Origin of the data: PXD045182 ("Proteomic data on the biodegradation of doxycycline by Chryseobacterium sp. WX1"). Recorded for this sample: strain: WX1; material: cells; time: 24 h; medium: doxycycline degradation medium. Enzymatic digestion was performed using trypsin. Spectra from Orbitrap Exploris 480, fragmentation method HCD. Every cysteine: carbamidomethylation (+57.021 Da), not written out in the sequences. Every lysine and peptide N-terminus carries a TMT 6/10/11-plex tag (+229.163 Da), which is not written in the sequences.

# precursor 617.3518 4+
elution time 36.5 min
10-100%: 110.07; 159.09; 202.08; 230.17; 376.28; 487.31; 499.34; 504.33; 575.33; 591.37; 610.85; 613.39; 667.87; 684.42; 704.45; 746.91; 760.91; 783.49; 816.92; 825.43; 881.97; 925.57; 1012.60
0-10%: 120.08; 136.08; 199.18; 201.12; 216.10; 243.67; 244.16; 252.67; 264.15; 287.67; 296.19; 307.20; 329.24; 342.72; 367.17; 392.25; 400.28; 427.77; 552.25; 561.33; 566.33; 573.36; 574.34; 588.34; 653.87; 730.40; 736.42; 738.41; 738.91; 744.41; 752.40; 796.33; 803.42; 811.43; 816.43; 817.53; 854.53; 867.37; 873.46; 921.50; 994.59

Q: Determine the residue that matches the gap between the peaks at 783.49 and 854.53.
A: A difference of 71.04 is observed; it matches alanine (A), residue mass 71.04.

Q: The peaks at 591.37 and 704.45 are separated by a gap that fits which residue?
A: Gap of 113.08 observed, consistent with residue mass 113.08 for leucine or isoleucine (L/I).

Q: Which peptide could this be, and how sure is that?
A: VAVNAVAASHANWELLSQK (99%)

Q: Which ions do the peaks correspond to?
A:
591.37: y3
825.43: b14++
376.28: y1
667.87: b12++
760.91: b13++
504.33: y2
684.42: b5
610.85: b11++
110.07: immonium H
704.45: y4
613.39: b4
230.17: cleaved tag
159.09: immonium W
1012.60: b9
816.92: b14-NH3++
487.31: y2-NH3
881.97: b15++
575.33: b10++
783.49: b6
925.57: b8
499.34: b3
854.53: b7
566.33: b10-H2O++
400.28: b2
244.16: y2-NH3++
296.19: y3++
873.46: b15-NH3++
329.24: b1
574.34: y3-NH3
817.53: y5
752.40: b13-NH3++
573.36: y3-H2O
216.10: internal-SQ
287.67: y3-NH3++
994.59: b9-H2O
252.67: y2++
201.12: internal-LS
367.17: internal-AASH
816.43: b14-H2O++

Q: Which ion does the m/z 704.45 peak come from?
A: m/z 704.45 is labelled y4, which refers to the last 4 residues (LSQK), charge 1+.